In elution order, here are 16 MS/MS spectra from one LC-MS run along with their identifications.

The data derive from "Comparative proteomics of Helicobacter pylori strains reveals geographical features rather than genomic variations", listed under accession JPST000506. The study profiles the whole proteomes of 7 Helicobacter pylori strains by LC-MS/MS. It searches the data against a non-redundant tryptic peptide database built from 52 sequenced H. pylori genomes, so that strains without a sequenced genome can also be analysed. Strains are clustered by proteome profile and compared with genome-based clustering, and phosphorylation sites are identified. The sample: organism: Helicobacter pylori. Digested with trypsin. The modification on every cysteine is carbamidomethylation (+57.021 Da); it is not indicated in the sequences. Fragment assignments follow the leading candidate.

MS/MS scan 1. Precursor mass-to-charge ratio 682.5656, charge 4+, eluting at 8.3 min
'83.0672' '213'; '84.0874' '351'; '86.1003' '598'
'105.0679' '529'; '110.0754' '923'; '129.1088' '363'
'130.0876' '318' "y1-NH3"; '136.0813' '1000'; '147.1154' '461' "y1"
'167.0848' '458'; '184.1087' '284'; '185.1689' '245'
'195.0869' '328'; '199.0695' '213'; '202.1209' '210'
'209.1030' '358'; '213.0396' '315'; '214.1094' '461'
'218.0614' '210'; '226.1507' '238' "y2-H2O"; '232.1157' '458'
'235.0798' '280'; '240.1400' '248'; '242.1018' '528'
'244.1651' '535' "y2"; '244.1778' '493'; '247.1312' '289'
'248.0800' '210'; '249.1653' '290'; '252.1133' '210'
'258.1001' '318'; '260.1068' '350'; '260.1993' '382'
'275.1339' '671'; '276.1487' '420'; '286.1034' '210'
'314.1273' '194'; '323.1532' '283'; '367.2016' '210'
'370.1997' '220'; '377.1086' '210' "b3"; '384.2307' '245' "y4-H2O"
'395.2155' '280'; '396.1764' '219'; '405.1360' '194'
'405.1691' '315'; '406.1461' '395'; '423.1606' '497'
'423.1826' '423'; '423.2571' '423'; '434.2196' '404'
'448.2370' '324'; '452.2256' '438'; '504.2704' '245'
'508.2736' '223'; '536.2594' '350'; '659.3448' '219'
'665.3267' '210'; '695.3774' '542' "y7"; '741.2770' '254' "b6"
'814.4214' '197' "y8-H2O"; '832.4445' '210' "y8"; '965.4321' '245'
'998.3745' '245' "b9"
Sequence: SCELNHAEGCMVLGSLHHHGVGTPK (probable)
Calculated mass: 2726.2476 Da
Mass error: -5.2 ppm
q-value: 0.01
Stretches of unproven order: S1-E3, L4-H6, A7-G9, C10-H17, H19-T23

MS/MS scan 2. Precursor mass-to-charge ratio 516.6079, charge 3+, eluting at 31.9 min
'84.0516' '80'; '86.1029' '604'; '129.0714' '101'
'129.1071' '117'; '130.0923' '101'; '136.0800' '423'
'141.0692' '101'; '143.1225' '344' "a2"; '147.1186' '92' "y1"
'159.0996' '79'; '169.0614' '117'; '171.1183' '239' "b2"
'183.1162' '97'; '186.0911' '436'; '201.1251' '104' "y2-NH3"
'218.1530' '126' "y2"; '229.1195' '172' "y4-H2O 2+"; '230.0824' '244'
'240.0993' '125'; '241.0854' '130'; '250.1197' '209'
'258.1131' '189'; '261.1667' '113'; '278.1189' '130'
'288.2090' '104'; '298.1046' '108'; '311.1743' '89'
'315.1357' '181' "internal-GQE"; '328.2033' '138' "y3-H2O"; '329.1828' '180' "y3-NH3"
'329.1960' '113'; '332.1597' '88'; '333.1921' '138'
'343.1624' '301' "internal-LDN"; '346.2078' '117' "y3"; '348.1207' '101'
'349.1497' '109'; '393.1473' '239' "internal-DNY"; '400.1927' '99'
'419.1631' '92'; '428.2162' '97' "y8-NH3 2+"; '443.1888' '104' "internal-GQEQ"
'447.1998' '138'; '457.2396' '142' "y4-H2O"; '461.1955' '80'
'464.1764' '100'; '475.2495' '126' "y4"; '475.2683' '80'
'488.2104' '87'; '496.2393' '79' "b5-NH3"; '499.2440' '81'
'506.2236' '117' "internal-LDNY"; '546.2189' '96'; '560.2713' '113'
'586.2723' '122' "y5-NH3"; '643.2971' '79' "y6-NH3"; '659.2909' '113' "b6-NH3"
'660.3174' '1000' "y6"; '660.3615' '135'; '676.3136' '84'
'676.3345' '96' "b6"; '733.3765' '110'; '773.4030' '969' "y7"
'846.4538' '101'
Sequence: AVLDNYVIGQEQAK (confident)
Calculated mass: 1546.7991 Da
Mass error: +1.8 ppm
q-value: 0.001
Stretches of unproven order: A1-V2, L3-Y6, G9-Q10

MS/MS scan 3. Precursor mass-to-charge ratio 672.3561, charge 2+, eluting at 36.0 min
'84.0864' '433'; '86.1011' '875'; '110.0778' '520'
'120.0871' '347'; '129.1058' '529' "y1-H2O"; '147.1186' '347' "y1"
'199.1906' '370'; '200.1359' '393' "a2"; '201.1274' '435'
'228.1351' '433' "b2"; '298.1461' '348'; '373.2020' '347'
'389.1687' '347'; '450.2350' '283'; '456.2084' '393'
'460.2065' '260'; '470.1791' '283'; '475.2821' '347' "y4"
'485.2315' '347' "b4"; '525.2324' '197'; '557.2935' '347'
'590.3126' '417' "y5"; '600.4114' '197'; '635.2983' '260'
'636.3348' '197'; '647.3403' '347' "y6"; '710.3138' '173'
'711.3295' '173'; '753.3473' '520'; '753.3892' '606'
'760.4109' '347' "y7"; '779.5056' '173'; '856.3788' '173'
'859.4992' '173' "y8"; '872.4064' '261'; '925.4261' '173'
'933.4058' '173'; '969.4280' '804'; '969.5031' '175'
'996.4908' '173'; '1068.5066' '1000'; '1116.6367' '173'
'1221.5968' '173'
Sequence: NLQEVLGDNTLK (confident)
Calculated mass: 1342.7092 Da
Mass error: -8.6 ppm
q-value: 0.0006
Stretches of unproven order: N1-L2, Q3-E4, N9-L11

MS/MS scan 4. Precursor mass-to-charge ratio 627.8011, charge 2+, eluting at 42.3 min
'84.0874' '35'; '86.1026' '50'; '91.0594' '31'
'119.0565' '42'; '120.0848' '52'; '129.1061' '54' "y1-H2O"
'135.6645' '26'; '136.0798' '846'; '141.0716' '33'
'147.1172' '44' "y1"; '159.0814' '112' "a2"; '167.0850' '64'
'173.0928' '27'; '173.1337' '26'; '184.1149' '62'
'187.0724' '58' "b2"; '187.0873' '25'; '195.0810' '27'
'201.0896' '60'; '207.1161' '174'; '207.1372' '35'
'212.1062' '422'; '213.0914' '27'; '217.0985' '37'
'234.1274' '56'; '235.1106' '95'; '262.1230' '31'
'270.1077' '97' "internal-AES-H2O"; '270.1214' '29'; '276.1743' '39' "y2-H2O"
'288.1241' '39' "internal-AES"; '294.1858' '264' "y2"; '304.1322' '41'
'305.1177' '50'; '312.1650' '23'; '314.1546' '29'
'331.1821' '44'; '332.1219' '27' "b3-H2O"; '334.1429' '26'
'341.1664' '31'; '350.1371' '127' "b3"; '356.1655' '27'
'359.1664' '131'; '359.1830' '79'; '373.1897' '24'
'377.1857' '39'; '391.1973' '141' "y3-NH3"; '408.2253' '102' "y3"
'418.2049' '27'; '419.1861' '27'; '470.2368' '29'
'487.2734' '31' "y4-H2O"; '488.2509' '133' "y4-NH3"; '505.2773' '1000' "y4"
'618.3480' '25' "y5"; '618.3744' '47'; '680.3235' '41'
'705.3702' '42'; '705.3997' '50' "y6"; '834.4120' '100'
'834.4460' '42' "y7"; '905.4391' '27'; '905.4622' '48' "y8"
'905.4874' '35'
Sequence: DAYAESIPNFK (confident)
Calculated mass: 1253.5928 Da
Mass error: -4.1 ppm
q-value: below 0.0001
Stretches of unproven order: D1-A2

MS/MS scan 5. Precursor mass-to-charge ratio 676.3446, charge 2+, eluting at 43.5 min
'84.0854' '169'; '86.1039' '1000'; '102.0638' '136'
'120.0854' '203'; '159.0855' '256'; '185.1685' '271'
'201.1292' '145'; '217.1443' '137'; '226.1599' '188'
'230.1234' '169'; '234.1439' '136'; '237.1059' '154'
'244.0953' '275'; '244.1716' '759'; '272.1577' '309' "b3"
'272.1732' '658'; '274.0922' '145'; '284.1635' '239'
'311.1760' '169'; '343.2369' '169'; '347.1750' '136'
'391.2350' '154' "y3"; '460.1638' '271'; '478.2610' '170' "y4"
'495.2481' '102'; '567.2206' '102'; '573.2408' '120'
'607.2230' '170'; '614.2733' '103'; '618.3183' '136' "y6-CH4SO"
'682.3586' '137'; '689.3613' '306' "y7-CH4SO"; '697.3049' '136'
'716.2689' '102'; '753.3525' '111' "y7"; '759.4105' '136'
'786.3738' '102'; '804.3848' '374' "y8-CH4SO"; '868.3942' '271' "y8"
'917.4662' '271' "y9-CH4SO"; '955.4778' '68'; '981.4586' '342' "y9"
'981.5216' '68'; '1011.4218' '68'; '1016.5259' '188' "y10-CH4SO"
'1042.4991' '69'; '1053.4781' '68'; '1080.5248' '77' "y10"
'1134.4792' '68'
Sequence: SAIVIDAGM(+15.99)SFPK (confident)
Calculated mass: 1350.6853 Da
Mass error: -7.9 ppm
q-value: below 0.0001
Stretches of unproven order: S1-I3, A7-M9, F11-K13

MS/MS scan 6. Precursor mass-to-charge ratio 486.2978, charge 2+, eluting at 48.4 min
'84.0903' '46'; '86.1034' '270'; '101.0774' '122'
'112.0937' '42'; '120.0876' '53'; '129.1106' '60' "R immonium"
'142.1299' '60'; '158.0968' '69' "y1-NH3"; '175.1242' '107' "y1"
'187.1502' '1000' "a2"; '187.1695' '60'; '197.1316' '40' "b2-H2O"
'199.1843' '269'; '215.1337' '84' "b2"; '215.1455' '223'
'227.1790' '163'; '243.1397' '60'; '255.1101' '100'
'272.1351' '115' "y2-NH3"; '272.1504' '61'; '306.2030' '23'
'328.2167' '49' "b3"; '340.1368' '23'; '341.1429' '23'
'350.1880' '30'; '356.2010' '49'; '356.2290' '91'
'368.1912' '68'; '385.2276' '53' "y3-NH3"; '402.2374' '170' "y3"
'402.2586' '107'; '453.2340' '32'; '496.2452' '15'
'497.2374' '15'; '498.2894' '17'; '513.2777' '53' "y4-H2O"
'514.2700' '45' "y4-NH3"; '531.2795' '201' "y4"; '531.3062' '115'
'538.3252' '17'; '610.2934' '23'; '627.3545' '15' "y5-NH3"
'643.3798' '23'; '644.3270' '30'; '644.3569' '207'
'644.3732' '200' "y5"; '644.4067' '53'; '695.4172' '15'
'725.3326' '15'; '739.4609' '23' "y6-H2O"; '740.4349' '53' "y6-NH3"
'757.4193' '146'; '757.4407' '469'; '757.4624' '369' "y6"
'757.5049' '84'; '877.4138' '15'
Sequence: TILLELNR (confident)
Calculated mass: 970.5811 Da
Mass error: -0.1 ppm
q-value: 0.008
Stretches of unproven order: T1-I2, L6-N7

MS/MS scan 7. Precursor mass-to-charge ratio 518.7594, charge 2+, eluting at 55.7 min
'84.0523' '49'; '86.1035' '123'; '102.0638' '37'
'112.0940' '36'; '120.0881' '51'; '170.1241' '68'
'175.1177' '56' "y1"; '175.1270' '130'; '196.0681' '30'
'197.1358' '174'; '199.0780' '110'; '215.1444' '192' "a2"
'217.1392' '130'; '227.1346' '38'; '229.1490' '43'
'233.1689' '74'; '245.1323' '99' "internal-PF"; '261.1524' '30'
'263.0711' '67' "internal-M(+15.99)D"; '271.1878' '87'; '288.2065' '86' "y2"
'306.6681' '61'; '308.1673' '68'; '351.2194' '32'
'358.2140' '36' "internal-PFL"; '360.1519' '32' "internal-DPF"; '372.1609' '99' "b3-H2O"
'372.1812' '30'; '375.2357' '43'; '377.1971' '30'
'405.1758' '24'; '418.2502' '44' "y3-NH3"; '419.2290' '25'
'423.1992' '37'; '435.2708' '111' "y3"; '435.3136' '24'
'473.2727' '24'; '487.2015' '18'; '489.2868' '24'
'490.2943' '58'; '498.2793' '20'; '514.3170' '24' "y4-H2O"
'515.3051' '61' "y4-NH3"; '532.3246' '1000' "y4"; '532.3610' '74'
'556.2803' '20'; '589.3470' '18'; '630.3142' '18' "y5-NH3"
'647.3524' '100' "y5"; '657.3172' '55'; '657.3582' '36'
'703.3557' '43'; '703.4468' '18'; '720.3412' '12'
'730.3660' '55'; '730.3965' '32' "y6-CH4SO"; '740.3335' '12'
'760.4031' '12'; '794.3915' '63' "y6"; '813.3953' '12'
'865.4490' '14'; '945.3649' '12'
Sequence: EIM(+15.99)DPFLR (confident)
Calculated mass: 1035.5059 Da
Mass error: -1.6 ppm
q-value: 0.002
Stretches of unproven order: E1-I2

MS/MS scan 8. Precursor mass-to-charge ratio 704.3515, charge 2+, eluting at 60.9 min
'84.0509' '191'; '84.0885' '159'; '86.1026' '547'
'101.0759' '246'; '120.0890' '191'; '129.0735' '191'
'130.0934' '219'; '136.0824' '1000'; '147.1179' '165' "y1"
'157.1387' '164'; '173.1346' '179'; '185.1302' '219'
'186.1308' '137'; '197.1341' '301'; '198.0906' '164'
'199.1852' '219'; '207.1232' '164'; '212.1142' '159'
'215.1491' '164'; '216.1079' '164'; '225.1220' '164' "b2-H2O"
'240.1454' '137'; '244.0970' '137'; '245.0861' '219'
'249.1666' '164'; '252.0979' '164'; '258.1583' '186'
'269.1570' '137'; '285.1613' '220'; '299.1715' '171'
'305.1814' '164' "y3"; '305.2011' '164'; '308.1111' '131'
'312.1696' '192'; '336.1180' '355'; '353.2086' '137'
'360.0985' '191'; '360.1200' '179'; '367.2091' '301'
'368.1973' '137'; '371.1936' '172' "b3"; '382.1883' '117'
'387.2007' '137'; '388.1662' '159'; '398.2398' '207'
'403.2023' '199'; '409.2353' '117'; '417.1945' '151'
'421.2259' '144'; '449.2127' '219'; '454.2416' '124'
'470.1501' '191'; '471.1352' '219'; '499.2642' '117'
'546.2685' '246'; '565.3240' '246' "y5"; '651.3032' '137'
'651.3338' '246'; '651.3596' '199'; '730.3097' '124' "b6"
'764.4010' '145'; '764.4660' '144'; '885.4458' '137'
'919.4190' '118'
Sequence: EIQDEDIFISAK (probable)
Calculated mass: 1406.6929 Da
Mass error: -3.2 ppm
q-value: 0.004
Stretches of unproven order: E1-Q3, D4-D6, F8-I9, S10-A11

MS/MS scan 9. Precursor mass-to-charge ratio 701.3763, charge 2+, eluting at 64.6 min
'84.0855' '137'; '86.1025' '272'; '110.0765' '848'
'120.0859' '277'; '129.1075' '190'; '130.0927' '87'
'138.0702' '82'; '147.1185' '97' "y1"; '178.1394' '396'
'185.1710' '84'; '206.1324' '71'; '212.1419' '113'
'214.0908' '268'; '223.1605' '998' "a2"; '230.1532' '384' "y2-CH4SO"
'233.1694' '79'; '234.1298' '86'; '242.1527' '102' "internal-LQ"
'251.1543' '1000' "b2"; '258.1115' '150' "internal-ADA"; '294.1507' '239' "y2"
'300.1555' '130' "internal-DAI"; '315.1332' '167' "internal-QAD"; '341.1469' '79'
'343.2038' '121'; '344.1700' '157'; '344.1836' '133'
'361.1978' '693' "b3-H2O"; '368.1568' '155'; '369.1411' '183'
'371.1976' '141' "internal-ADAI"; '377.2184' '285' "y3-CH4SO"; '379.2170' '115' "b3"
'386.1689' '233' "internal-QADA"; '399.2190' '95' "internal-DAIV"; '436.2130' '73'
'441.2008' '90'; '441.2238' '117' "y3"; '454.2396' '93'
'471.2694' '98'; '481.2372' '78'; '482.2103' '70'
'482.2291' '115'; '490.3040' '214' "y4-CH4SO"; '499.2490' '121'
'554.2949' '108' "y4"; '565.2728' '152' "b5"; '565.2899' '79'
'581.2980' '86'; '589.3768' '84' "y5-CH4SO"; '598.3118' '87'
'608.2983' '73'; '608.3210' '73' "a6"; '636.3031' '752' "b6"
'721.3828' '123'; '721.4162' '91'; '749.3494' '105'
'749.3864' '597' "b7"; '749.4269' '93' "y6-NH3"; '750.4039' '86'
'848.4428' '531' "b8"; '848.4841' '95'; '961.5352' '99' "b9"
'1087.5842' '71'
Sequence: HLQADAIVLFM(+15.99)K (confident)
Calculated mass: 1400.7486 Da
Mass error: -7.5 ppm
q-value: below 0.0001
Stretches of unproven order: H1-L2, A4-D5

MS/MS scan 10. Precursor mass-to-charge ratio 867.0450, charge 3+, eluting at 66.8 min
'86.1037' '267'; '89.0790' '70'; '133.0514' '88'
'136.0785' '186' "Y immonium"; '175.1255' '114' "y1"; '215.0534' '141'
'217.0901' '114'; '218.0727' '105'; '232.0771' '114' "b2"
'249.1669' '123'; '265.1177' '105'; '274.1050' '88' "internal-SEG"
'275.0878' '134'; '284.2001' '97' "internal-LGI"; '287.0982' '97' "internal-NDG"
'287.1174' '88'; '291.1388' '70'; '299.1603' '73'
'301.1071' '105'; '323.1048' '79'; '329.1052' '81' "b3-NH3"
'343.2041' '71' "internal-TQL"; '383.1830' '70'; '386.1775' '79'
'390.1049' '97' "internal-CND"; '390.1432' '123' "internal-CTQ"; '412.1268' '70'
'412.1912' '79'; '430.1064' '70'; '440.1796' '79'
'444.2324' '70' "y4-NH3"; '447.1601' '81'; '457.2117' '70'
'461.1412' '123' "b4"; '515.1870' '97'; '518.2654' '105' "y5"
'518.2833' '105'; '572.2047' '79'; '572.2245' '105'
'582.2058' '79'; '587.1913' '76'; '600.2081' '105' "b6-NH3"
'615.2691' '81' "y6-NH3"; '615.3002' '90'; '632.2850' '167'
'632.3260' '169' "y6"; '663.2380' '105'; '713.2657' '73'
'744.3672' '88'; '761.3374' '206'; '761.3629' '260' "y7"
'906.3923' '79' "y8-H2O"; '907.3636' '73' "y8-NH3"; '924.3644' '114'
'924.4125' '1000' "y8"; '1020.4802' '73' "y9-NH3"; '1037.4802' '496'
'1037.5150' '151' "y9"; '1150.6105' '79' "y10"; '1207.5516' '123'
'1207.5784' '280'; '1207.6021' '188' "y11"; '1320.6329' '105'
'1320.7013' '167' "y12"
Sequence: ACNDGVSEGCTQLGIIYENGQGTR (probable)
Calculated mass: 2598.1439 Da
Mass error: -11.8 ppm
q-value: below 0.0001
Stretches of unproven order: A1-C2, N3-D4, G5-Q12, G20-T23

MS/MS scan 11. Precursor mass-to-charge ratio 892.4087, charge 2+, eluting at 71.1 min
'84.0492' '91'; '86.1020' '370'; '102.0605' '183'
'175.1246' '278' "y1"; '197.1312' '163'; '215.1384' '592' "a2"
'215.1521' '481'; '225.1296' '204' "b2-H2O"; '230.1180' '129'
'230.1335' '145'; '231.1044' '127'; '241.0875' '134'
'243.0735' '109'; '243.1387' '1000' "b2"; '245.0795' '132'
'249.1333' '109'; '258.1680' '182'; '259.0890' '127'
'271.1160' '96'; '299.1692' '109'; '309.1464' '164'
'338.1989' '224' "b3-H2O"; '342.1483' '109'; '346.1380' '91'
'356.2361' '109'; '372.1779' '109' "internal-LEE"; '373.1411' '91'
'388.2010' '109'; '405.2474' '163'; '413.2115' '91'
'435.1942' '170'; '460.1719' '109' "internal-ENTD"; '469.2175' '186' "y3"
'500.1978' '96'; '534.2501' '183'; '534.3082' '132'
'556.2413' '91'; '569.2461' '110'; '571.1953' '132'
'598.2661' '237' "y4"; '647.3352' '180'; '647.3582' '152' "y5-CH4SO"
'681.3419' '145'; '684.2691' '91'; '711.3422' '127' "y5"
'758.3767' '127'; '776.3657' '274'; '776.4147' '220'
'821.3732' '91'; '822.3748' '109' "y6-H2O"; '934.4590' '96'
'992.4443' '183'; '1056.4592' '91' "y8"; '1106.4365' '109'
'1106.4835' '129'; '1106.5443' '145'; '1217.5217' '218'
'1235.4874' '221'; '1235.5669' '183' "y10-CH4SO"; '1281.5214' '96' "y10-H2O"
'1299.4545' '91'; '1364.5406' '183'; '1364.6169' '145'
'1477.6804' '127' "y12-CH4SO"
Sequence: ELLEENTDEIEFM(+15.99)R (probable)
Calculated mass: 1782.7982 Da
Mass error: +2.6 ppm
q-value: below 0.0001
Stretches of unproven order: E1-L2, L3-N6, T7-E9, F12-M13

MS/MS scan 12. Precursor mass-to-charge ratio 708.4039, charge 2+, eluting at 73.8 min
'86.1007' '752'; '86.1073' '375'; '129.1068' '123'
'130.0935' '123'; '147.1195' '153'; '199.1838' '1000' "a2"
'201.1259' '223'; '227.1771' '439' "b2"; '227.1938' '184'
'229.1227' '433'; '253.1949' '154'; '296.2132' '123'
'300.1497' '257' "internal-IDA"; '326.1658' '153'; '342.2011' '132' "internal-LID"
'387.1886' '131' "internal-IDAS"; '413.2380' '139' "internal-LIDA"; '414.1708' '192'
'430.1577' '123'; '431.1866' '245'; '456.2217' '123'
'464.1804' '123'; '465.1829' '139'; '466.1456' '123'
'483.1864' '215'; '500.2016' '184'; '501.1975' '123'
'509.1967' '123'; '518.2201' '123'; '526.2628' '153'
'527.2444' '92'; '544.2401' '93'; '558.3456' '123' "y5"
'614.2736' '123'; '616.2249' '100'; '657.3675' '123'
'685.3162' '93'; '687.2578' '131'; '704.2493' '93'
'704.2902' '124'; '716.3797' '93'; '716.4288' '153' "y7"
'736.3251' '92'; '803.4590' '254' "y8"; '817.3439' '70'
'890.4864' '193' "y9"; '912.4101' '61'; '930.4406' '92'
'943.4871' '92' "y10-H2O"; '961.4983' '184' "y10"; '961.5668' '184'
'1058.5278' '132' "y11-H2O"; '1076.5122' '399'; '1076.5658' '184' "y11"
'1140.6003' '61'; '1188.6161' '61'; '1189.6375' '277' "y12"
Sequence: LLIDASSGTNALIK (confident)
Calculated mass: 1414.8031 Da
Mass error: -7.0 ppm
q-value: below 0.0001
Stretches of unproven order: G8-T9, N10-K14

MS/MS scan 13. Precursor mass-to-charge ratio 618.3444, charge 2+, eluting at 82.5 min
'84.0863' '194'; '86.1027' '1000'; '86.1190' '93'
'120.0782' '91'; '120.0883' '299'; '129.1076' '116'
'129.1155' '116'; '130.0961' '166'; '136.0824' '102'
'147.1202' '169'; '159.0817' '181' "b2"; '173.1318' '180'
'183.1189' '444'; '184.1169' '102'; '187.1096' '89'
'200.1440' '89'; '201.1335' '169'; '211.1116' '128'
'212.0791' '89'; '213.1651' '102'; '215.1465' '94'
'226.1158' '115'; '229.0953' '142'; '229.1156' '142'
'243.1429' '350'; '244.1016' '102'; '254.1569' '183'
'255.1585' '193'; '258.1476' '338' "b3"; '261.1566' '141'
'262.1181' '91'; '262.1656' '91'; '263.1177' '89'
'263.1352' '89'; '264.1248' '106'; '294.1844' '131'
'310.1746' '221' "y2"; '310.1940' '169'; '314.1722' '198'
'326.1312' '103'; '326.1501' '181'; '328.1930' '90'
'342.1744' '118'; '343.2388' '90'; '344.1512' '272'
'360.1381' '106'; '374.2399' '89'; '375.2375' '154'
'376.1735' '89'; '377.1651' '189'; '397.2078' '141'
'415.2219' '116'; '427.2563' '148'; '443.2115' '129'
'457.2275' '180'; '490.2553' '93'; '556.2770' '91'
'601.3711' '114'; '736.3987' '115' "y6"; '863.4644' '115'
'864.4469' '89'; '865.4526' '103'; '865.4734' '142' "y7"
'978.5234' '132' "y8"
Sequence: TGVIEVDVLYK (probable)
Calculated mass: 1234.6809 Da
Mass error: -5.4 ppm
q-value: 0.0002
Stretches of unproven order: T1-G2, V6-L9, Y10-K11

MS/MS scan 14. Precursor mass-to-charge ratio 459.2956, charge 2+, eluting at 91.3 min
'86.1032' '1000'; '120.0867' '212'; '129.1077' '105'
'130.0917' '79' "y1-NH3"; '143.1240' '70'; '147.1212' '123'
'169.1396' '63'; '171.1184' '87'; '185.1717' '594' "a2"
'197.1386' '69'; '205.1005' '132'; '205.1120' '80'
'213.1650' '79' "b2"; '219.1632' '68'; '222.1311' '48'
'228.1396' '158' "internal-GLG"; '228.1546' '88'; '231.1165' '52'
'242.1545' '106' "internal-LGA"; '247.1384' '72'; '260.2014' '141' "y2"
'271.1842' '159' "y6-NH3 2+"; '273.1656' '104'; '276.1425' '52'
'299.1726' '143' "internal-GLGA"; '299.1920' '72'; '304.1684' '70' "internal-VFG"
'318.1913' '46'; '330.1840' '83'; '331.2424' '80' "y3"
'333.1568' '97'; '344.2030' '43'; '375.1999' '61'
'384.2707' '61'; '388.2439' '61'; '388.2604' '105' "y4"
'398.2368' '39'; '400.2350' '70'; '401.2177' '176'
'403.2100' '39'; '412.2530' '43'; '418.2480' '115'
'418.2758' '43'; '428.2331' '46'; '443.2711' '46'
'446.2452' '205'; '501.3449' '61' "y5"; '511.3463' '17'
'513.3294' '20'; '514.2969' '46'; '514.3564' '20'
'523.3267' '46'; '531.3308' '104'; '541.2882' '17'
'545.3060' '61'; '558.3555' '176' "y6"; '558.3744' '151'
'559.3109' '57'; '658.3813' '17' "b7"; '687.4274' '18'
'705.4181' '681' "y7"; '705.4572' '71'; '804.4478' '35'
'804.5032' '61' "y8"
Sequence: IVFGLGAIK (confident)
Calculated mass: 916.5746 Da
Mass error: +2.2 ppm
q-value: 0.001
Stretches of unproven order: I8-K9

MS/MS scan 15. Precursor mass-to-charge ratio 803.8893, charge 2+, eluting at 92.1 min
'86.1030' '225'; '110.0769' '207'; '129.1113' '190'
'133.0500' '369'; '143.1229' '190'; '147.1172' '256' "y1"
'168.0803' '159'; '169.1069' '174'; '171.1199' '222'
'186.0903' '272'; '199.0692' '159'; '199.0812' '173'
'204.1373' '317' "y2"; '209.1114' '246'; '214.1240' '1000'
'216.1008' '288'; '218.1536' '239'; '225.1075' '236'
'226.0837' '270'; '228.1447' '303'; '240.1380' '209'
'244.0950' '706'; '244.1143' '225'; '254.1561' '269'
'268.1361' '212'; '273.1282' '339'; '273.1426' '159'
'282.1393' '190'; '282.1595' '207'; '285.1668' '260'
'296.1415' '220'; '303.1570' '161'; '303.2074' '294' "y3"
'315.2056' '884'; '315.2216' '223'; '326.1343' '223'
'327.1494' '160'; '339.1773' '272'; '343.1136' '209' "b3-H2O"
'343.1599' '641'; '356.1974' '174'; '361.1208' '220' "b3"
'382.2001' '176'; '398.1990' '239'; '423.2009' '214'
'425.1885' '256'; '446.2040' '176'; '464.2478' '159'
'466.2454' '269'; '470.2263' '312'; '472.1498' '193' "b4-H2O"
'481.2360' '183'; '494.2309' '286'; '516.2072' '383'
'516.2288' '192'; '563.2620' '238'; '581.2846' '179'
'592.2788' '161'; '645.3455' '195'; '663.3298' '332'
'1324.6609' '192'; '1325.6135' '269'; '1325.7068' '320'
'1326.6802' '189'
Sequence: EACEFANAAAAVVVGK (probable)
Calculated mass: 1605.7821 Da
Mass error: -11.2 ppm
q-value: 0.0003
Stretches of unproven order: E1-C3, E4-V13

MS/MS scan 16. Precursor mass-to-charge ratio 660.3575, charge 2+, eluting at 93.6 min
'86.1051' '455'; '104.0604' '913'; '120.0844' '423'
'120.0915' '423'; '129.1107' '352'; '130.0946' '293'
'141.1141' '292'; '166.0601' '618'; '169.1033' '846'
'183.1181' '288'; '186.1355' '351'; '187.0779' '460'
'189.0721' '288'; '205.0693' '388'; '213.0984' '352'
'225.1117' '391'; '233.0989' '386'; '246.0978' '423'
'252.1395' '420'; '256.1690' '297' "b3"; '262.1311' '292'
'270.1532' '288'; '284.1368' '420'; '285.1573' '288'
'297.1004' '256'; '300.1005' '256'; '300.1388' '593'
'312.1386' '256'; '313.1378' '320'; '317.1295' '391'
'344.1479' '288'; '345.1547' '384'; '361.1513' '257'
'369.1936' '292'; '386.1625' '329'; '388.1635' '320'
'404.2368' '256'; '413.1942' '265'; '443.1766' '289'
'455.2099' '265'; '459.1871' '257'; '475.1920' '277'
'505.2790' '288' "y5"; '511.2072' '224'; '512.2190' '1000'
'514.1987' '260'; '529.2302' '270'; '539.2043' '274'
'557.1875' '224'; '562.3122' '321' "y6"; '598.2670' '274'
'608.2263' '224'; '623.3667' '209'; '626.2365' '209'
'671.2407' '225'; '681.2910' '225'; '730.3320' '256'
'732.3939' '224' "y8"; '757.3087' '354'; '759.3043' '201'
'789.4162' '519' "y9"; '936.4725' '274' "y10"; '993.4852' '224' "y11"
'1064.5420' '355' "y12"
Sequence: VGVAGFGGLGGMAVK (probable)
Calculated mass: 1318.7067 Da
Mass error: -4.8 ppm
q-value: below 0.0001
Stretches of unproven order: V1-V3, G8-L9, G11-K15